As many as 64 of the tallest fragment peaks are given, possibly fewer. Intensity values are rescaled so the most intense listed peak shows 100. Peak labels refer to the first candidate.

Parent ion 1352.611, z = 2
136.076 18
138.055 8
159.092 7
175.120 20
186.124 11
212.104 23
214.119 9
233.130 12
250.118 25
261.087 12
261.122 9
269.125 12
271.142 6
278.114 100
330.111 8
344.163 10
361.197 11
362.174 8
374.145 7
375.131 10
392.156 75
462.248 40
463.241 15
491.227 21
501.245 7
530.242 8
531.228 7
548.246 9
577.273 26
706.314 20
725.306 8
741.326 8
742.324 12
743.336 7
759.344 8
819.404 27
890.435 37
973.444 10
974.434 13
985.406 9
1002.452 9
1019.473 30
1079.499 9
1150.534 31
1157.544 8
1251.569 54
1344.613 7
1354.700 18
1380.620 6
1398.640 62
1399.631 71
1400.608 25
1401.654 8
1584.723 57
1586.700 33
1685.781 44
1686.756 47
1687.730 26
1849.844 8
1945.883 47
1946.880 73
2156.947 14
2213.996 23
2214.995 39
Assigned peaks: y1 = 175.120 | y2 = 361.197 | y3 = 462.248 | y4 = 577.273 | y5 = 706.314 | y6 = 819.404 | y7 = 890.435 | y9 = 1150.534 | y10 = 1251.569 | y11 = 1398.640 | y12 = 1584.723 | y13 = 1685.781 | y15 = 1945.883 | y15++ = 973.444 | y17 = 2156.947 | y18 = 2213.996 | b2 = 278.114 | b3 = 392.156 | b4 = 491.227 | b5 = 548.246 | b7 = 759.344 | b9 = 1019.473 | y8-NH3 = 1002.452 | y11-H2O = 1380.620 | b2-NH3 = 261.087 | b3-H2O = 374.145 | b3-NH3 = 375.131 | b5-H2O = 530.242 | b5-NH3 = 531.228 | b7-H2O = 741.326 | b7-NH3 = 742.324 | a2 = 250.118 | internal NV-CO = 186.124 | internal PN = 212.104 | internal NV = 214.119 | internal PY-CO = 233.130 | internal PY = 261.122 | internal GPN = 269.125 | internal NVG = 271.142 | internal PYT-H2O = 344.163 | internal PYT = 362.174 | imm. Y = 136.076 | imm. W = 159.092 | y15 isotope = 1946.880 | y18 isotope = 2214.995
Top hit: NYNVGPNPYTWFTMEALEDTWR - 99%
PTMs: none
Monoisotopic mass: 2703.2064 Da
Intensity explained: 77%
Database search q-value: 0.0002
Neutral mass: 2703.207 Da

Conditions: Proteins were digested with trypsin. The experiment used Q Exactive HF as its mass spectrometer.